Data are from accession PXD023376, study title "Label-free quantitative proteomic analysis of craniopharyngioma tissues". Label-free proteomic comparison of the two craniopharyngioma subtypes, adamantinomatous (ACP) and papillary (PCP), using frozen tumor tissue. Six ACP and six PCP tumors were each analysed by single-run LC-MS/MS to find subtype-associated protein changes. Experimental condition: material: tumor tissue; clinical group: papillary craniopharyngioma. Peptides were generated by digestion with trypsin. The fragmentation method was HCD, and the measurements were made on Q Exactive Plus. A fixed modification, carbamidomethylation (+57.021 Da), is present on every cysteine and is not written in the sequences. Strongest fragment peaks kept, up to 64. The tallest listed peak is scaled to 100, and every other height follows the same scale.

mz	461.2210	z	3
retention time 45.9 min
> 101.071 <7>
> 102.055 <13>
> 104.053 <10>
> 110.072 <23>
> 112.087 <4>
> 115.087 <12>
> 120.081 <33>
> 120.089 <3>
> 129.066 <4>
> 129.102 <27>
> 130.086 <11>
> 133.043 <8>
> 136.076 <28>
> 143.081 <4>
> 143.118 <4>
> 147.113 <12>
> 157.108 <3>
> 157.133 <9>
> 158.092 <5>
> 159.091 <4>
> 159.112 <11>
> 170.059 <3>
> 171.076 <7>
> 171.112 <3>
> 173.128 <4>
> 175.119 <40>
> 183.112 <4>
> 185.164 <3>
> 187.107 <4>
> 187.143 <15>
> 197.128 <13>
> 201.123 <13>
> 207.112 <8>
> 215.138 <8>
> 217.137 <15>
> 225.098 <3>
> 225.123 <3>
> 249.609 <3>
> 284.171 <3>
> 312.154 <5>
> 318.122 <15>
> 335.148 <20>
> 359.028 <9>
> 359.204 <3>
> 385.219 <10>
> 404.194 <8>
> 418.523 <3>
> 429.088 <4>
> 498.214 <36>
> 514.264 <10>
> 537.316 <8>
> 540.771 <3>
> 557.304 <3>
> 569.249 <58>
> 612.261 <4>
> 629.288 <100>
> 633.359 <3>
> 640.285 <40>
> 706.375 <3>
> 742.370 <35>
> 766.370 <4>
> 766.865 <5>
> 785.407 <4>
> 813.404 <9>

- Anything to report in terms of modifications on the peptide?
  No reportable modification.

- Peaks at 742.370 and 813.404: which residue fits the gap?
  Peak-to-peak difference 71.034; matches alanine (A), residue mass 71.037.

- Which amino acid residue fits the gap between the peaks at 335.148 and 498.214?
  Here the gap is 163.066, a match for tyrosine (Y) with its residue mass of 163.063.

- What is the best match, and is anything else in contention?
  RLDEDLAAYCR, 99%

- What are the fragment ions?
  102.055 = immonium E, 112.087 = immonium R-NH3, 115.087 = internal AA-CO, 133.043 = immonium C(cam), 136.076 = immonium Y, 143.081 = internal AA, 157.108 = y1-H2O, 158.092 = y1-NH3, 175.119 = y1, 249.609 = y3++, 318.122 = y2-NH3, 335.148 = y2, 385.219 = b3, 498.214 = y3, 514.264 = b4, 569.249 = y4, 612.261 = b5-NH3, 629.288 = b5, 640.285 = y5, 742.370 = b6, 813.404 = b7

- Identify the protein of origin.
  2',3'-cyclic-nucleotide 3'-phosphodiesterase (CNP, P09543), residues 102 to 112.